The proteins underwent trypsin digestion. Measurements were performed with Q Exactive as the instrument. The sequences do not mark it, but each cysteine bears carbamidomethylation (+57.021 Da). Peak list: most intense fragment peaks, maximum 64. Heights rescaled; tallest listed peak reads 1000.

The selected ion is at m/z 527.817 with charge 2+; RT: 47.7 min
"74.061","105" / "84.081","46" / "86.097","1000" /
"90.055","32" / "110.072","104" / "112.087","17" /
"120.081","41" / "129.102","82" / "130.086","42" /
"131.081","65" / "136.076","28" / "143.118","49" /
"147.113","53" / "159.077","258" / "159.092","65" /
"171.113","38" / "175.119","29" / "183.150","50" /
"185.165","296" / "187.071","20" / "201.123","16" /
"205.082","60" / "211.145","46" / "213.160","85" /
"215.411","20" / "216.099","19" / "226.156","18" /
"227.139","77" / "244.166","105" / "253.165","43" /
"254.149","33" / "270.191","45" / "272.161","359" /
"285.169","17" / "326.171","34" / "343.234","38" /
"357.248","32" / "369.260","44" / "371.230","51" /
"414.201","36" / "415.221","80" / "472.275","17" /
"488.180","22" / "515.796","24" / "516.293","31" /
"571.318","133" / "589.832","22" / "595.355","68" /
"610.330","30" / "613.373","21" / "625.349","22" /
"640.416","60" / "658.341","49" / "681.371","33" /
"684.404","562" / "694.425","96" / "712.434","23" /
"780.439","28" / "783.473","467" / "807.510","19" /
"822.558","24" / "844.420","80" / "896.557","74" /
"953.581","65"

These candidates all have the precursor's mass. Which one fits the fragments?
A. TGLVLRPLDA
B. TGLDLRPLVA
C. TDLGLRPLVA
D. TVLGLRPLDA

A
Matched fragment ions of the b and y series: 12 for A, 6 for B, 2 for C and 9 for D.

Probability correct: 99%
Explained peaks: 74.061 -> a1, 86.097 -> immonium L/I, 90.055 -> y1, 112.087 -> immonium R-17, 131.081 -> a2, 143.118 -> int. GL-28, 159.077 -> b2, 171.113 -> int. GL, 183.150 -> int. PL-28, 187.071 -> y2-18, 205.082 -> y2, 211.145 -> int. PL, 244.166 -> a3, 254.149 -> b3-18, 270.191 -> int. LR, 272.161 -> b3, 326.171 -> int. PLD, 343.234 -> a4, 369.260 -> int. VLR, 371.230 -> b4, 415.221 -> y4, 571.318 -> y5, 640.416 -> b6, 684.404 -> y6, 783.473 -> y7, 896.557 -> y8, 953.581 -> y9
Apparently also in the isolation window: IVWADDLPK, 2+, precursor 528.79. Ions: 147.113 -> y1, 213.160 -> b2, 357.248 -> y3, 472.275 -> y4, 658.341 -> y6, 844.420 -> y7